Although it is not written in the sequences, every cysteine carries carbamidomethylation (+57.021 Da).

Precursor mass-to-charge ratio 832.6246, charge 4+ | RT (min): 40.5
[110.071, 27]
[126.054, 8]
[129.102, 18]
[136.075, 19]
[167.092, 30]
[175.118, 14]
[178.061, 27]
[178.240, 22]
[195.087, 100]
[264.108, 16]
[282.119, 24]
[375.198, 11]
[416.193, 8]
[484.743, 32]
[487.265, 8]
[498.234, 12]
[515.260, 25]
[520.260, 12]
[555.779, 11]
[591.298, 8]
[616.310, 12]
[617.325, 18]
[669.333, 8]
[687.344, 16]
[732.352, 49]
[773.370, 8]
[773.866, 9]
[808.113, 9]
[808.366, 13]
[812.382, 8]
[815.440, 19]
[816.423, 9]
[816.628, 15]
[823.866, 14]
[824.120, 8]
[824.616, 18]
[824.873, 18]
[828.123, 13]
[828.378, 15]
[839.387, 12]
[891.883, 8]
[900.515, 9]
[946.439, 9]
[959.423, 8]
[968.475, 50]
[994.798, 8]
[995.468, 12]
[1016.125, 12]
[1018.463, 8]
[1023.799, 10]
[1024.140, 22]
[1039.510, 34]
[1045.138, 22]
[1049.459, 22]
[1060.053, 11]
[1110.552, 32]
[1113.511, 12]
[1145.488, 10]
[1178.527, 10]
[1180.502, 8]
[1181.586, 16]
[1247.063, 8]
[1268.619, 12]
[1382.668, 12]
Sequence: GHSFFIM[+15.9949]HEKYEEMYNSAAAHVDEIAER (probable, 95%)
Formula: C146H211N39O47S2
Precursor mass error: -2.0 ppm
Matched intensity: 62%
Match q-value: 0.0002
Neutral mass: 3326.469 Da
Order not fixed by the main ion series: G1-H2, F4-E9, Y11-M14, H21-V22, E24-I25, A26-E27
Interpreted peaks:
[110.071, 27] immonium H
[126.054, 8] unassigned
[129.102, 18] unassigned
[136.075, 19] immonium Y
[167.092, 30] a2
[175.118, 14] y1
[178.061, 27] unassigned
[178.240, 22] unassigned
[195.087, 100] b2
[264.108, 16] b3-H2O
[282.119, 24] b3
[375.198, 11] y3
[416.193, 8] unassigned
[484.743, 32] y8++
[487.265, 8] unassigned
[498.234, 12] unassigned
[515.260, 25] unassigned
[520.260, 12] y9++
[555.779, 11] y10++
[591.298, 8] y11++
[616.310, 12] unassigned
[617.325, 18] y5
[669.333, 8] unassigned
[687.344, 16] unassigned
[732.352, 49] y6
[773.370, 8] y14++
[773.866, 9] y14++ iso1
[808.113, 9] unassigned
[808.366, 13] unassigned
[812.382, 8] unassigned
[815.440, 19] unassigned
[816.423, 9] unassigned
[816.628, 15] precursor-CH4SO++++
[823.866, 14] unassigned
[824.120, 8] unassigned
[824.616, 18] unassigned
[824.873, 18] unassigned
[828.123, 13] precursor-H2O++++
[828.378, 15] precursor-H2O++++ iso1
[839.387, 12] unassigned
[891.883, 8] b14++
[900.515, 9] unassigned
[946.439, 9] unassigned
[959.423, 8] y17-NH3++
[968.475, 50] y8
[994.798, 8] unassigned
[995.468, 12] unassigned
[1016.125, 12] y25+++
[1018.463, 8] unassigned
[1023.799, 10] unassigned
[1024.140, 22] unassigned
[1039.510, 34] y9
[1045.138, 22] y26+++
[1049.459, 22] y18++
[1060.053, 11] unassigned
[1110.552, 32] y10
[1113.511, 12] y19++
[1145.488, 10] unassigned
[1178.527, 10] unassigned
[1180.502, 8] b20++
[1181.586, 16] y11
[1247.063, 8] unassigned
[1268.619, 12] y12
[1382.668, 12] y13

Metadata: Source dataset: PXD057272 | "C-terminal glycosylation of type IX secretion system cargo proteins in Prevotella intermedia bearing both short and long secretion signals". Species sampled: Prevotella intermedia ATCC 25611 = DSM 20706. Conditions of this sample: strain: ATCC 25611; medium: brain-heart infusion and tryptic soy broth with hemin, vitamin K and cysteine; time: 24 h growth. Proteins were subjected to digestion with trypsin. Fragmentation: HCD; instrument: Orbitrap Fusion Lumos.